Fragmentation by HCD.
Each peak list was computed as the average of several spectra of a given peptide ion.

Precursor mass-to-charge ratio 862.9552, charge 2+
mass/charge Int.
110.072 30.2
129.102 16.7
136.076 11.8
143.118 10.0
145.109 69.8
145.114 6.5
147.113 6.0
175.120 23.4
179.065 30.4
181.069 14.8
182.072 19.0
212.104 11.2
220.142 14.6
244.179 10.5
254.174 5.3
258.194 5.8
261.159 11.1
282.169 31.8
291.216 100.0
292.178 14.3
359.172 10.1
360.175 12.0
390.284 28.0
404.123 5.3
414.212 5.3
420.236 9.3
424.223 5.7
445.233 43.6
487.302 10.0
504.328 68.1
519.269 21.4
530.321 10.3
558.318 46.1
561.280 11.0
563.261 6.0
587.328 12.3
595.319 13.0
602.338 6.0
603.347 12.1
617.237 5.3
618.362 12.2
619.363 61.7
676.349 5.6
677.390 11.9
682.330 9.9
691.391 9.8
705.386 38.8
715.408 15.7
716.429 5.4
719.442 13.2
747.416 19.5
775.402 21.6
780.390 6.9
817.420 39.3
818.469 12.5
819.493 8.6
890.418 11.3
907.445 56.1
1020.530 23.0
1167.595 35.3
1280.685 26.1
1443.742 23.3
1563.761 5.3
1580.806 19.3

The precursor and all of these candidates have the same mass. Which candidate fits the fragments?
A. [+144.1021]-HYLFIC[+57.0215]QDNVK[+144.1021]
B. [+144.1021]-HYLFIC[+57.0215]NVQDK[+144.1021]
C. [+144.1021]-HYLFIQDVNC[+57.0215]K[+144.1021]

A
For the b and y ions, the match counts are 14 for A, 12 for B and 11 for C.

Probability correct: 0.99
Peak assignments: Imm-H at 110.07 | Imm-Y at 136.08 | intact tag at 145.11 | a1 at 254.17 | internal-LF at 261.16 | b1 at 282.17 | y1 at 291.22 | y2 at 390.28 | internal-C[+57.0215]QD at 404.12 | internal-YLF at 424.22 | b2 at 445.23 | y3-NH3 at 487.30 | y3 at 504.33 | a3 at 530.32 | b3 at 558.32 | a4 at 677.39 | b4 at 705.39 | y5 at 747.42 | b5 at 818.47 | y6-NH3 at 890.42 | y6 at 907.45 | y7 at 1020.53 | y8 at 1167.60 | y9 at 1280.69 | y10 at 1443.74